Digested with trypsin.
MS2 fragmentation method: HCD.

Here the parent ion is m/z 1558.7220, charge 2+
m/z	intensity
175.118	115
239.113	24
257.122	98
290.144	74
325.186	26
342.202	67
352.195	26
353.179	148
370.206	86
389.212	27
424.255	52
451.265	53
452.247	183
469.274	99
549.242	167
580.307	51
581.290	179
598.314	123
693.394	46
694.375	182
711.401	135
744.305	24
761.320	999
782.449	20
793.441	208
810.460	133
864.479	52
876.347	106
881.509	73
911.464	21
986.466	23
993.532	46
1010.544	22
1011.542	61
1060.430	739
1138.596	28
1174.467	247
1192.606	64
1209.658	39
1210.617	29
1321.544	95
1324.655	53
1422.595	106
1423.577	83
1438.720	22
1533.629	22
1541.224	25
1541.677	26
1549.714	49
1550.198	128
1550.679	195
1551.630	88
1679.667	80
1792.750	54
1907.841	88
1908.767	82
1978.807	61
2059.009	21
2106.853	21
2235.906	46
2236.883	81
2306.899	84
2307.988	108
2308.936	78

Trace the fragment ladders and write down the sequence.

The uncharged mass of the precursor at m/z 1558.7220 (2+) is 3115.429 Da.

y ions: C-terminus first, starting mass water plus a proton (19.018):
y1 175.118: +156.100 = R
y2 290.144: +115.026 = D
y3 389.212: +99.068 = V
y4 549.242: +160.030 = C(+57.02)
y6 761.320: +212.078 = a gap (could be D + P, in either order)
y7 876.347: +115.027 = D
y9 1060.430: +184.083 = a gap (could be P + S, in either order)
y10 1174.467: +114.037 = N
y11 1321.544: +147.077 = F
y12 1422.595: +101.051 = T
MH+ minus the last y ion: 1693.84 = an unassigned stretch

Starting from a proton (1.007), the b series reads from the N-terminus:
b2 257.122: +256.115 = possibly Q + Q
b3 370.206: +113.084 = L/I
b4 469.274: +99.068 = V
b5 598.314: +129.040 = E
b6 711.401: +113.087 = L/I
b7 810.460: +99.059 = V
b8 881.509: +71.049 = A
b9 1010.544: +129.035 = E
b10 1138.596: +128.052 = Q
b12 1324.655: +186.059 = a gap (could be A + D, or E + G, in either order)

Given the precursor mass, the b ion at 1324.655 and the y ion at 1422.595 break bonds that are 370.19 apart: an unassigned stretch

Combined: <gap 256.115>LVELVAEQ<gap 186.059><gap 370.19>TFN<gap 184.083>D<gap 212.078>C(+57.02)VDR. These steps give only the mass of each gap. Any L could be I.

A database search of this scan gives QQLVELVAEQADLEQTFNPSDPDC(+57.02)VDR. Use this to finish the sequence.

Gap 256.115 -> QQ (256.117)
Gap 186.059 -> AD (186.064)
Gap 370.19 -> LEQ (370.185)
Gap 184.083 -> PS (184.085)
Gap 212.078 -> PD (212.080)
Calculated mass 3115.440 Da; observed 3115.429 Da.

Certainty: near certain
Matched peaks: 175.118 -> y1; 239.113 -> b2-H2O; 257.122 -> b2; 290.144 -> y2; 342.202 -> int LVE; 352.195 -> b3-H2O; 353.179 -> b3-NH3; 370.206 -> b3; 389.212 -> y3; 451.265 -> b4-H2O; 452.247 -> b4-NH3; 469.274 -> b4; 549.242 -> y4; 580.307 -> b5-H2O; 581.290 -> b5-NH3; 598.314 -> b5; 693.394 -> b6-H2O; 694.375 -> b6-NH3; 711.401 -> b6; 744.305 -> y6-NH3; 761.320 -> y6; 793.441 -> b7-NH3; 810.460 -> b7; 864.479 -> b8-NH3; 876.347 -> y7; 881.509 -> b8; 993.532 -> b9-NH3; 1010.544 -> b9; 1060.430 -> y9; 1138.596 -> b10; 1174.467 -> y10; 1192.606 -> b11-NH3; 1209.658 -> b11; 1321.544 -> y11; 1324.655 -> b12; 1422.595 -> y12; 1533.629 -> y13-NH3; 1549.714 -> precursor-H2O++; 1550.198 -> precursor-NH3++; 1550.679 -> y13; 1679.667 -> y14; 1792.750 -> y15; 1978.807 -> y17; 2106.853 -> y18; 2235.906 -> y19